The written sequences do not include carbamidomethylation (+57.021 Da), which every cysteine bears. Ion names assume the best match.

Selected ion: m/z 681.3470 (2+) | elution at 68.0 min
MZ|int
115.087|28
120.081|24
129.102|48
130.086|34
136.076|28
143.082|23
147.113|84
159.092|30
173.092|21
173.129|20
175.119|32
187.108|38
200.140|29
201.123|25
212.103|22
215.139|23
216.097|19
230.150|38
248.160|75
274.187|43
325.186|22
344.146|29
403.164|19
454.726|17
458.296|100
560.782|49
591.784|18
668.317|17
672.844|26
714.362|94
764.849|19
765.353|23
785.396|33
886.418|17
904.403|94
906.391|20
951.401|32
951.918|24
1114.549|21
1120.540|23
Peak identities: 147.113 y_1, 248.160 y_2, 458.296 y_4, 403.164 b_3, 904.403 b_7, 1114.549 b_9, 129.102 y_1-H2O, 130.086 y_1-NH3, 230.150 y_2-H2O, 672.844 p-NH3 2+
Leading candidate: ECLVMRDPLTK (strong, 90%)
PTMs: only the fixed ones
Calculated mass: 1360.6843 Da
Error: -3.6 ppm
Matched intensity: 39%
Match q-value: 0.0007
Protein's organism: Mus musculus

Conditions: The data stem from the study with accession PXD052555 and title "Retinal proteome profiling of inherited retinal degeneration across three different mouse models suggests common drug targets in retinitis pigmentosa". This sample is of Mus musculus origin. Conditions of this sample: material: retina; genotype: wild type; health: healthy; time: postnatal day 38; setting: dark rearing to postnatal day 28, then cyclic light rearing for 9 days; sex: female. Enzyme: trypsin. MS instrument: Q Exactive | fragmentation: HCD.